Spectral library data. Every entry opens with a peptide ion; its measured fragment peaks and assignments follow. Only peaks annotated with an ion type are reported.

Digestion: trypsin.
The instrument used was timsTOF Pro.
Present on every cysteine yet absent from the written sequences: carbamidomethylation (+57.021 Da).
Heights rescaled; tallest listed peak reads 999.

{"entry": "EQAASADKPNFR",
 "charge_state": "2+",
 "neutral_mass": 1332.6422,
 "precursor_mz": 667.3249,
 "peak_list": {"533.275": [999, "y4"],"934.464": [979, "y8"],"658.320": [949, "precursor-H2O++"],"661.371": [783, "y5"],"1076.535": [764, "y10"],"776.397": [593, "y6"],"847.436": [491, "y7"],"311.133": [395, "b3-H2O"],"1005.502": [362, "y9"],"594.291": [187, "y11-NH3++"],"673.276": [164, "b7"],"469.199": [136, "b5-H2O"],"329.145": [133, "b3"],"1059.527": [133, "y10-NH3"],"644.344": [130, "y5-NH3"],"301.148": [128, "a3"],"382.166": [123, "b4-H2O"],"467.734": [117, "y8++"],"541.219": [109, "b6-NH3"],"503.263": [104, "y9++"],"538.776": [92, "y10++"]}}
Probability correct: 99%